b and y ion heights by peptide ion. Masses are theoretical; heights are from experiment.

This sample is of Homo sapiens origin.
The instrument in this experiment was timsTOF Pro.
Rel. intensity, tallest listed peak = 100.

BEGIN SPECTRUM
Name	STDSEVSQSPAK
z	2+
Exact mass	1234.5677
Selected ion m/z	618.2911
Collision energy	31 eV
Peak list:
[315.203, 44] = y3
[391.146, 60] = b4
[402.235, 49] = y4
[530.293, 28] = y5
[617.325, 62] = y6
[716.394, 60] = y7
[845.436, 28] = y8
[932.468, 48] = y9
[1047.495, 100] = y10
END SPECTRUM

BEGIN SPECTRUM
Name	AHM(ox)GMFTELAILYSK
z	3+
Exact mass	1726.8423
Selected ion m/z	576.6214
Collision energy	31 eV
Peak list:
[209.103, 100] = b2
[234.145, 49] = y2
[312.192, 86] = y5++
[356.139, 89] = b3
[397.208, 82] = y3
[413.160, 49] = b4
[510.292, 36] = y4
[544.201, 55] = b5
[623.376, 55] = y5
[691.269, 86] = b6
[694.413, 70] = y6
[792.317, 61] = b7
[807.497, 15] = y7
[921.359, 61] = b8
[936.540, 41] = y8
[1037.588, 57] = y9
[1105.480, 34] = b10
END SPECTRUM

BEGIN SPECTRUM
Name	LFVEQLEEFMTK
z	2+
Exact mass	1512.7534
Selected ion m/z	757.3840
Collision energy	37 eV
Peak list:
[248.160, 86] = y2
[261.160, 49] = b2
[360.228, 58] = b3
[379.201, 67] = y3
[489.271, 36] = b4
[526.269, 100] = y4
[617.329, 60] = b5
[655.312, 60] = y5
[730.413, 15] = b6
[784.355, 72] = y6
[897.439, 98] = y7
[1025.497, 40] = y8
[1135.567, 41] = b9
[1154.540, 67] = y9
[1253.608, 42] = y10
[1400.677, 34] = y11
END SPECTRUM

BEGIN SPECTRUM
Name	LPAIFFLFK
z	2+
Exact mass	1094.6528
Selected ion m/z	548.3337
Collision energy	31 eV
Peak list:
[282.181, 100] = b3
[294.181, 57] = y2
[407.265, 39] = y3
[554.334, 33] = y4
[689.402, 25] = b6
[701.402, 55] = y5
[814.486, 35] = y6
[885.523, 45] = y7
[982.576, 26] = y8
END SPECTRUM

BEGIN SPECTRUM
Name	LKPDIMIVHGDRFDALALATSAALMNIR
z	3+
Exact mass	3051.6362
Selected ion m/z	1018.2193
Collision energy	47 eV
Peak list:
[402.246, 63] = y3
[454.266, 82] = b4
[567.350, 14] = b5
[646.370, 58] = y5
[947.006, 67] = b17++
[976.524, 83] = y9
[1003.528, 80] = y19++
[1003.548, 100] = b18++
[1047.562, 53] = y10
[1072.057, 17] = y20++
[1243.654, 32] = y23++
END SPECTRUM

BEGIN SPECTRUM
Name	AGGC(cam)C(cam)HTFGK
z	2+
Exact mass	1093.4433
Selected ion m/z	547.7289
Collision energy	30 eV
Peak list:
[204.134, 80] = y2
[351.203, 100] = y3
[506.149, 80] = b5
[589.309, 70] = y5
[643.208, 37] = b6
[749.340, 55] = y6
[891.324, 54] = b8
[909.371, 26] = y7
[948.345, 56] = b9
[966.392, 38] = y8
END SPECTRUM